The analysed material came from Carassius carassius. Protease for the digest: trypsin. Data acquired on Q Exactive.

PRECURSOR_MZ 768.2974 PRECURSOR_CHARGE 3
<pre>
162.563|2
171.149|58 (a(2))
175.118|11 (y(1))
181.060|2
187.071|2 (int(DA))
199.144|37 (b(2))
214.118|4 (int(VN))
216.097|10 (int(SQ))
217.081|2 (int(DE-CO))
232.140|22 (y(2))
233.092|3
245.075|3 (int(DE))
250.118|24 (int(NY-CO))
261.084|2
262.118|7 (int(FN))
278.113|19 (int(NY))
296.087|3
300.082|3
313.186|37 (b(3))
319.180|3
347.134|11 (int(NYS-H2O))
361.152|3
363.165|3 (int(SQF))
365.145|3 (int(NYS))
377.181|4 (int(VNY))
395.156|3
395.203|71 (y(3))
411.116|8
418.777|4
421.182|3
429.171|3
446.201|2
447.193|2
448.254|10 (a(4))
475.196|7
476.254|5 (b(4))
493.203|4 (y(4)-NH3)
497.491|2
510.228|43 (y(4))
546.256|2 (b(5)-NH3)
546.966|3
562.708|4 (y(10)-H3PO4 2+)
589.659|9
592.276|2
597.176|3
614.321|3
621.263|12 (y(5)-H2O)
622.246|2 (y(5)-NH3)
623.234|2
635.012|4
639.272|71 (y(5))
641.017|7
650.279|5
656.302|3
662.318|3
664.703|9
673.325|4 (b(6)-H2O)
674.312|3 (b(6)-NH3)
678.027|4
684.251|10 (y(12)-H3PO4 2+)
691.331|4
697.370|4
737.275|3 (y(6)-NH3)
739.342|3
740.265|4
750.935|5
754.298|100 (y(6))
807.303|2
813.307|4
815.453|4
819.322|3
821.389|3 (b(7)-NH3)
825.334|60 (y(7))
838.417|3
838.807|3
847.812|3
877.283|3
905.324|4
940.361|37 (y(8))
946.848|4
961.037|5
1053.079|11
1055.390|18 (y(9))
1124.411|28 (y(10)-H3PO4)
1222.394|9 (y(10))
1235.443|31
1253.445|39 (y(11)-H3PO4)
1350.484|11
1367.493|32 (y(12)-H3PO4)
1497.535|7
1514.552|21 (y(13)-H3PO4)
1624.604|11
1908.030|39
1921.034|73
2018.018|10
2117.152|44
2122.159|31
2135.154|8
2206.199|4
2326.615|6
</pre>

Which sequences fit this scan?
VVNYSQFNES(ph)DDADEDYGR [99%]

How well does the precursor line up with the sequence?
Theory gives m/z 768.2973; the error is then +0.2 ppm.

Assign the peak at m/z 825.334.
The ion y(7) gives the peak at m/z 825.334; it corresponds to the last 7 residues (ADEDYGR), charge 1+.